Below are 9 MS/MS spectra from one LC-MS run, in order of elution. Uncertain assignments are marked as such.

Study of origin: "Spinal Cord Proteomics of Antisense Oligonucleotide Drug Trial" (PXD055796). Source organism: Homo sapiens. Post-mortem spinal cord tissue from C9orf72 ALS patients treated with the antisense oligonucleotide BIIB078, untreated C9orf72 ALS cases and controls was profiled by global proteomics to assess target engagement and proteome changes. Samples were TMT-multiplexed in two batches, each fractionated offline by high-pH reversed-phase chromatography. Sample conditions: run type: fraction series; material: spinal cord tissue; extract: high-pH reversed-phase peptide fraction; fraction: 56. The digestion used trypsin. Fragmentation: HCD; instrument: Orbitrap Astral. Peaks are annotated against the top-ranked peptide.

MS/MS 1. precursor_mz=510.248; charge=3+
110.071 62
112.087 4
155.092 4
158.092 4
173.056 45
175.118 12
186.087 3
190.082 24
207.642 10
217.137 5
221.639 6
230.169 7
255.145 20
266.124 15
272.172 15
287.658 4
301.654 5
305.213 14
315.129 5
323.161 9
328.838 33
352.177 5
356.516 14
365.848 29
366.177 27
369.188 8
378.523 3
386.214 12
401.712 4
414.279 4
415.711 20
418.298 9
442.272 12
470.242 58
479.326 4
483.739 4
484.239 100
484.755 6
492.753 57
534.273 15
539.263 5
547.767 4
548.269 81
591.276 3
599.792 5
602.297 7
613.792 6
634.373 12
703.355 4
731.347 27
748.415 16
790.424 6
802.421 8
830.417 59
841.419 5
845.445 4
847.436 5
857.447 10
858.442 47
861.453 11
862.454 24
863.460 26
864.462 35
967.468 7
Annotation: imm. H at 110.071 | y(2)-NH3 at 173.056 | y(2) at 190.082 | b(1)²⁺ at 221.639 | int HQ at 266.124 | b(2)²⁺ at 301.654 | cleaved tag at 305.213 | b(3)²⁺ at 366.177 | a(1) at 414.279 | b(4)²⁺ at 415.711 | b(1) at 442.272 | b(5)²⁺ at 484.239 | b(6)-H2O²⁺ at 539.263 | b(6)²⁺ at 548.269 | b(2) at 602.297 | b(7)²⁺ at 613.792 | a(3) at 703.355 | b(3) at 731.347 | a(4) at 802.421 | b(4) at 830.417 | b(5) at 967.468
Best match: [+304.2071]-HC[+57.0215]EVHQMIGN
Reliability: very strong, 99%

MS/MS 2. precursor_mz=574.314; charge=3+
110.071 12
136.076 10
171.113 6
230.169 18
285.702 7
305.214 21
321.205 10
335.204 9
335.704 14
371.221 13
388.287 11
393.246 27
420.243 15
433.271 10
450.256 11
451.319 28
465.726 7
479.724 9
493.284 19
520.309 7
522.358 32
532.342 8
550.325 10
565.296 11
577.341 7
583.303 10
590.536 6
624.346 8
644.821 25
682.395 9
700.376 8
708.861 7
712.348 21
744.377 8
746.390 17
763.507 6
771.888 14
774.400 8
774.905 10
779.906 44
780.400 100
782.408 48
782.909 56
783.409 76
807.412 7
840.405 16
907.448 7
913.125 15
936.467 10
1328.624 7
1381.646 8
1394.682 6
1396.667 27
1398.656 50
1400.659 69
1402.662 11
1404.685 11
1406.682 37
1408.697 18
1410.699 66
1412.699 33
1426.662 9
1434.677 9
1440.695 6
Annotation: cleaved tag at 305.214 | b(1) at 433.271 | y(1) at 451.319 | y(6)²⁺ at 493.284 | b(2) at 520.309 | y(2) at 522.358 | y(4) at 763.507 | b(5) at 807.412
Best match: [+304.2071]-QSSEAEIQAK[+304.2071] plus a sodium ion in place of a proton (+21.982 Da), site not determined
Reliability: weak, 40%
Could also be: none of these - weak, 60%

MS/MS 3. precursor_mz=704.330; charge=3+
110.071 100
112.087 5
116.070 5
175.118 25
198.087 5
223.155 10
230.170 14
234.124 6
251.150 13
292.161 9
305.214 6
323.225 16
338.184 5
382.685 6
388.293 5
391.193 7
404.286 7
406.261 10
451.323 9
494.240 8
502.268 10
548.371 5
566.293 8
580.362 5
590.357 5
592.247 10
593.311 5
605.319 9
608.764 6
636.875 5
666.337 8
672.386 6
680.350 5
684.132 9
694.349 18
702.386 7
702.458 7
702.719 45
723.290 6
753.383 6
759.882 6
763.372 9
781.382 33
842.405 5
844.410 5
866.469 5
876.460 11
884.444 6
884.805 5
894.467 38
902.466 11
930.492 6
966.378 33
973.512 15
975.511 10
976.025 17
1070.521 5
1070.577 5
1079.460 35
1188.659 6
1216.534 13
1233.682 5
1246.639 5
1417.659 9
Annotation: imm. H at 110.071 | imm. R-NH3 at 112.087 | y(1) at 175.118 | int LH-CO at 223.155 | int LH at 251.150 | cleaved tag at 305.214 | int SLH at 338.184 | b(1) at 406.261 | b(2) at 566.293 | y(4) at 592.247 | y(9)²⁺ at 608.764 | b(3) at 694.349 | y(5) at 723.290 | a(4) at 753.383 | b(4)-H2O at 763.372 | b(4) at 781.382 | a(5) at 866.469 | b(5)-H2O at 876.460 | b(5) at 894.467 | y(7) at 966.378 | y(8) at 1079.460
Best match: [+304.2071]-TC[+57.0215]QSLHINEMC[+57.0215]QER via the M+1 peak
Reliability: very strong, 99%

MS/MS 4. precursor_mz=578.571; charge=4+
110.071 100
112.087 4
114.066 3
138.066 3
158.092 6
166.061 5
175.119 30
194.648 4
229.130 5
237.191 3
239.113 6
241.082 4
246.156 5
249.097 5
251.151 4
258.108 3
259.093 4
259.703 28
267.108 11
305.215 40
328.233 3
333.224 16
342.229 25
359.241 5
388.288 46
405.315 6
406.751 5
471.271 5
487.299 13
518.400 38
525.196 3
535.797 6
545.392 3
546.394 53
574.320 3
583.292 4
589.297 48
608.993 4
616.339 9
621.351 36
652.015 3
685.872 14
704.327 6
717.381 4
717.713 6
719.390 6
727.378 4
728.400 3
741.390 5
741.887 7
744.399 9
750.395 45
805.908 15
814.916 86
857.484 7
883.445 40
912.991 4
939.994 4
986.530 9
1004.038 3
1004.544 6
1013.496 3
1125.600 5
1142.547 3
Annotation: imm. H at 110.071 | imm. R-NH3 at 112.087 | y(1)-NH3 at 158.092 | y(1) at 175.119 | y(2)-NH3 at 229.130 | int HE-CO at 239.113 | int EE-H2O at 241.082 | y(2) at 246.156 | int HE-H2O at 249.097 | int IH at 251.151 | int QE at 258.108 | int EE at 259.093 | int HE at 267.108 | cleaved tag at 305.215 | b(3)-H2O²⁺ at 333.224 | b(3)²⁺ at 342.229 | y(3) at 359.241 | a(1) at 405.315 | b(4)²⁺ at 406.751 | b(5)²⁺ at 471.271 | y(4) at 487.299 | a(2) at 518.400 | int HEEE at 525.196 | b(6)²⁺ at 535.797 | b(2) at 546.394 | precursor-NH3⁴⁺ at 574.320 | y(14)³⁺ at 589.297 | b(12)³⁺ at 608.993 | y(5) at 616.339 | y(10)²⁺ at 621.351 | y(11)²⁺ at 685.872 | b(9)-NH3²⁺ at 719.390 | y(6)-NH3 at 727.378 | y(12)-H2O²⁺ at 741.390 | y(12)-NH3²⁺ at 741.887 | y(6) at 744.399 | y(12)²⁺ at 750.395 | y(13)-H2O²⁺ at 805.908 | y(13)²⁺ at 814.916 | y(7) at 857.484 | y(14)²⁺ at 883.445 | b(12)²⁺ at 912.991 | y(15)²⁺ at 939.994 | y(8) at 986.530 | y(9)-NH3 at 1125.600
Best match: K[+304.2071]IHEEEVRELQEQLAR
Reliability: very strong, 99%

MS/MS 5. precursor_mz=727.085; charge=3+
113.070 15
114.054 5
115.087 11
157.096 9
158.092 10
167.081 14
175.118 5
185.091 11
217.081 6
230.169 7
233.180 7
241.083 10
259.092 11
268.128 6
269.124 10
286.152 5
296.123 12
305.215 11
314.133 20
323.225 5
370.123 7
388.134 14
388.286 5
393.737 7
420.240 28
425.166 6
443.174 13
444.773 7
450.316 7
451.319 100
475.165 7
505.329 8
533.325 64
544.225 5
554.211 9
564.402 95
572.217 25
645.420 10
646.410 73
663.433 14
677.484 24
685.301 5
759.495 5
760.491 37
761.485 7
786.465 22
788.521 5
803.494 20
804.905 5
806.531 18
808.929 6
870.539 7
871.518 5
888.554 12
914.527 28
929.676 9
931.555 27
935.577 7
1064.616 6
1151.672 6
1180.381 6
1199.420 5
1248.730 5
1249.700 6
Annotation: int PS-CO at 157.096 | int PS-H2O at 167.081 | int PS at 185.091 | int SE at 217.081 | int EE-H2O at 241.083 | int EE at 259.092 | int R[+0.9840]Q at 286.152 | int PSE-H2O at 296.123 | cleaved tag at 305.215 | int PSE at 314.133 | int EEE-H2O at 370.123 | int EEE at 388.134 | b(4)-NH3²⁺ at 393.737 | b(1) at 420.240 | int PSEE at 443.174 | y(1) at 451.319 | int SEEE at 475.165 | a(2) at 505.329 | b(2) at 533.325 | y(2) at 564.402 | int PSEEE at 572.217 | b(3) at 646.410 | y(3) at 677.484 | int PSEEEI at 685.301 | b(4)-NH3 at 786.465 | y(4)-H2O at 788.521 | b(4) at 803.494 | y(4) at 806.531 | b(5)-NH3 at 914.527 | b(5) at 931.555 | y(5) at 935.577 | y(6) at 1064.616
Best match: [+304.2071]-DIIR[+0.9840]QPSEEEIIK[+304.2071]
Reliability: strong, 90%

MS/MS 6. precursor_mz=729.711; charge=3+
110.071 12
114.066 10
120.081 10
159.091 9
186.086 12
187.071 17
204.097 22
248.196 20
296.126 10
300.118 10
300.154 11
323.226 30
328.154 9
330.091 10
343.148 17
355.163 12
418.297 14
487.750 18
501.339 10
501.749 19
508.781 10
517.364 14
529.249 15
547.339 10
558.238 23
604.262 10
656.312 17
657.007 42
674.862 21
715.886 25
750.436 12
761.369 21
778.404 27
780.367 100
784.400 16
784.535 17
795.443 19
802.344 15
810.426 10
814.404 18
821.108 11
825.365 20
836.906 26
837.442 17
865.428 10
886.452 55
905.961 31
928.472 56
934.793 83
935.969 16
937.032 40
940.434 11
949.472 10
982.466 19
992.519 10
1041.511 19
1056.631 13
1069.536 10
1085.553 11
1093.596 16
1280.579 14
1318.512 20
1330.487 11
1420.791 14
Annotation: imm. H at 110.071 | imm. W at 159.091 | y(2)-H2O at 186.086 | y(2)-NH3 at 187.071 | y(2) at 204.097 | y(3)-NH3 at 300.154 | b(6)²⁺ at 501.749 | int PETTE at 558.238 | b(9)-H2O²⁺ at 656.312 | y(14)-NH3²⁺ at 761.369 | b(4) at 778.404 | b(11)²⁺ at 780.367 | b(12)²⁺ at 836.906 | a(5) at 837.442 | b(5) at 865.428 | b(13)²⁺ at 886.452 | b(14)²⁺ at 935.969 | b(15)²⁺ at 992.519
Best match: [+304.2071]-GTWESHPETTELVVLQG
Reliability: very strong, 99%

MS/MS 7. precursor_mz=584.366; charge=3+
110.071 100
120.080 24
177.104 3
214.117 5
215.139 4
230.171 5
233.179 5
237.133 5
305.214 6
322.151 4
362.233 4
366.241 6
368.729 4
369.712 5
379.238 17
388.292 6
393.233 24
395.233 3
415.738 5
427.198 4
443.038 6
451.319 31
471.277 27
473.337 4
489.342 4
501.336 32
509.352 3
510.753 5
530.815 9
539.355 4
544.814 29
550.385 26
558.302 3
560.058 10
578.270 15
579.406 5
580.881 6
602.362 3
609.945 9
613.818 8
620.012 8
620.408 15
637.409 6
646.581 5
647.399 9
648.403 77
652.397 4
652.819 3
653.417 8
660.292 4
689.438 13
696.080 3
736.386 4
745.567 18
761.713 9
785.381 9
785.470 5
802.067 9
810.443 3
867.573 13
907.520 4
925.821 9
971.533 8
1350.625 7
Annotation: imm. H at 110.071 | imm. F at 120.080 | int HV at 237.133 | cleaved tag at 305.214 | b(4)²⁺ at 393.233 | y(1) at 451.319 | b(6)²⁺ at 471.277 | a(2) at 473.337 | b(2) at 501.336 | b(7)²⁺ at 544.814 | y(2) at 550.385 | a(3) at 620.408 | b(3) at 648.403 | b(4) at 785.470 | y(5) at 867.573
Best match: [+304.2071]-PVFHVGFLVK[+304.2071]
Reliability: very strong, 99%

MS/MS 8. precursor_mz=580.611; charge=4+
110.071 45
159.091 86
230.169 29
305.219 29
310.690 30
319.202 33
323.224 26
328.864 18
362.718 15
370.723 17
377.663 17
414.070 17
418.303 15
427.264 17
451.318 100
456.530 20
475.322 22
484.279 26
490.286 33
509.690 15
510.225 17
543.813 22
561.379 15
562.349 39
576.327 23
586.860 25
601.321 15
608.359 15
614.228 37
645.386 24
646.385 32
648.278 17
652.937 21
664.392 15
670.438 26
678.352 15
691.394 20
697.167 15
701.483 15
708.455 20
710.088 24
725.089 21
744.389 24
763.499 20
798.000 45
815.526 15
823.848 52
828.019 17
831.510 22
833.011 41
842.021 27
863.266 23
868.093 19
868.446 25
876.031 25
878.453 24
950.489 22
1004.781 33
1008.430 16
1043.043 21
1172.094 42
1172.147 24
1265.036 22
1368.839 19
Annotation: imm. W at 159.091 | y(2)-NH3²⁺ at 310.690 | y(2)²⁺ at 319.202 | y(3)²⁺ at 362.718 | y(1) at 451.318 | b(13)²⁺ at 798.000 | b(5) at 815.526
Best match: [+304.2071]-LNVAIVRPSIVGASWK[+304.2071] via the M+1 peak
Reliability: very weak, 30%
Could also be: none of these - moderate, 70%

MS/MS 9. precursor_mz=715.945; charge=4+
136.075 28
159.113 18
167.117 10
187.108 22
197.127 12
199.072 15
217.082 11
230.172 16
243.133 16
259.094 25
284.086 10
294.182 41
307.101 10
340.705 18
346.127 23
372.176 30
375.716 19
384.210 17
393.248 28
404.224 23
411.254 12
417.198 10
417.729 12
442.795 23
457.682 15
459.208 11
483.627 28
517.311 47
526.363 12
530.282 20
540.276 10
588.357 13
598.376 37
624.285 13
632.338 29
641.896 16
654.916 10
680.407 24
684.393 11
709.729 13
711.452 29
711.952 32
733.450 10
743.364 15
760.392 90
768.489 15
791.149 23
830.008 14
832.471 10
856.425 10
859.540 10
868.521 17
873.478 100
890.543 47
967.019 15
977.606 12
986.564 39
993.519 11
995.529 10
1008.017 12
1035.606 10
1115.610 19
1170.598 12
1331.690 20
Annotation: y(6)²⁺ at 340.705 | b(2)²⁺ at 442.795 | y(12)²⁺ at 641.896 | b(6)²⁺ at 654.916 | y(6) at 680.407 | y(8) at 890.543
Best match: [+304.2071]-K[+304.2071]FPVDLRLPPVVPLPPPTLR via the M+1 peak
Reliability: very weak, 35%
Could also be: none of these - moderate, 65%